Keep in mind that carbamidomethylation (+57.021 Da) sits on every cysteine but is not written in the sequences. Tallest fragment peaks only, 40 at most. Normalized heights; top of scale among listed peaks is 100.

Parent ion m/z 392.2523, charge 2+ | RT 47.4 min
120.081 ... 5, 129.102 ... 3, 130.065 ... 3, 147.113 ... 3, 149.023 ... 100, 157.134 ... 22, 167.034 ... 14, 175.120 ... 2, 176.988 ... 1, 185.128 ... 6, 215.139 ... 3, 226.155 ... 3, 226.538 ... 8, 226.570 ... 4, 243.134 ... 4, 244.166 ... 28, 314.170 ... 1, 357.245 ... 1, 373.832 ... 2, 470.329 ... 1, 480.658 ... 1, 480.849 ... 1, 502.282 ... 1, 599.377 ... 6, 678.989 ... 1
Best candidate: ALELIPK
Confidence in the match: confident, 99%
PTMs: none
Elemental formula: C37H66N8O10
Monoisotopic mass: 782.4902 Da
Precursor error: -0.2 ppm
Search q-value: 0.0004
Residues whose order the peaks leave open: A1-L2
Explained peaks:
y1-H2O: 129.102
y1: 147.113
a2: 157.134
b2: 185.128
y2-H2O: 226.155
y2: 244.166
b3: 314.170
y3: 357.245
y4: 470.329
y5: 599.377

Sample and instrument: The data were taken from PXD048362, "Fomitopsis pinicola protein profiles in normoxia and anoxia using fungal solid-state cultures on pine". Sample: Fomitopsis pinicola. Protein digestion was performed with trypsin. Instrument used: Orbitrap Exploris 480.